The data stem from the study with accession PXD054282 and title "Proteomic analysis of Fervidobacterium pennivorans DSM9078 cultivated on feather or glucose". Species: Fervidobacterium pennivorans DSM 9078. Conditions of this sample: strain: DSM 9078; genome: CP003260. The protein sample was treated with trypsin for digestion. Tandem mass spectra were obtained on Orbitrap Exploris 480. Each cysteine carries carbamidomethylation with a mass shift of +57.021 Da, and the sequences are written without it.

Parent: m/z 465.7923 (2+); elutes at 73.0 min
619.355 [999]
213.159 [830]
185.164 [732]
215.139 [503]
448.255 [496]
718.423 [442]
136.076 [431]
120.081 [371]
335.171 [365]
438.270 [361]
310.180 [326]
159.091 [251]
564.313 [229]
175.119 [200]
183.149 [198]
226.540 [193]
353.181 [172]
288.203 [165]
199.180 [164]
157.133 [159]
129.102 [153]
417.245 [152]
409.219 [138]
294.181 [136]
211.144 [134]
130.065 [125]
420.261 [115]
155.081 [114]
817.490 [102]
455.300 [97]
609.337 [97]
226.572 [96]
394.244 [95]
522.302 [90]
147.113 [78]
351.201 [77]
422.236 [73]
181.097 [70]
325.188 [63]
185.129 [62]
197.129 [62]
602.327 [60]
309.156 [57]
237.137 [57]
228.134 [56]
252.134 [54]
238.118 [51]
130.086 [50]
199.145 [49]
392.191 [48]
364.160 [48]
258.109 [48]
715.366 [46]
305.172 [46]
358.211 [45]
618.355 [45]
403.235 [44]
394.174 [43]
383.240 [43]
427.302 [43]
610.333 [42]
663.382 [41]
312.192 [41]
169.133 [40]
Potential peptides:
1. IVVPIFSR [99%]
Theoretical neutral mass: 929.5698 Da; Precursor mass error: +0.2 ppm; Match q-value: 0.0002; Protein: Uncharacterized protein (Ferpe_1333, H9UD17); Observed mass: 929.570 Da
Peaks accounted for:
619.355 [999] "y5"
213.159 [830] "b2"
185.164 [732] "a2"
215.139 [503] "unknown"
448.255 [496] "unknown"
718.423 [442] "y6"
136.076 [431] "unknown"
120.081 [371] "immonium F"
335.171 [365] "unknown"
438.270 [361] "unknown"
310.180 [326] "y5^2"
159.091 [251] "unknown"
564.313 [229] "unknown"
175.119 [200] "y1"
183.149 [198] "int. PI-28"
226.540 [193] "unknown"
353.181 [172] "unknown"
288.203 [165] "unknown"
199.180 [164] "unknown"
157.133 [159] "unknown"
129.102 [153] "unknown"
417.245 [152] "unknown"
409.219 [138] "y3"
294.181 [136] "unknown"
211.144 [134] "int. PI"
130.065 [125] "unknown"
420.261 [115] "unknown"
155.081 [114] "unknown"
817.490 [102] "y7"
455.300 [97] "unknown"
609.337 [97] "unknown"
226.572 [96] "unknown"
394.244 [95] "unknown"
522.302 [90] "y4"
147.113 [78] "unknown"
351.201 [77] "y6-17^2"
422.236 [73] "unknown"
181.097 [70] "unknown"
325.188 [63] "unknown"
185.129 [62] "unknown"
197.129 [62] "int. VP"
602.327 [60] "y5-17"
309.156 [57] "unknown"
237.137 [57] "unknown"
228.134 [56] "unknown"
252.134 [54] "unknown"
238.118 [51] "unknown"
130.086 [50] "unknown"
199.145 [49] "int. VV"
392.191 [48] "y3-17"
364.160 [48] "unknown"
258.109 [48] "unknown"
715.366 [46] "unknown"
305.172 [46] "unknown"
358.211 [45] "int. PIF"
618.355 [45] "unknown"
403.235 [44] "unknown"
394.174 [43] "unknown"
383.240 [43] "unknown"
427.302 [43] "unknown"
610.333 [42] "unknown"
663.382 [41] "unknown"
312.192 [41] "unknown"
169.133 [40] "int. VP-28"
Probably mixed in: KVNIYNVFELR [z=3] - y2 288.203; y3 417.245; b4 455.300; y4 564.313; y5 663.382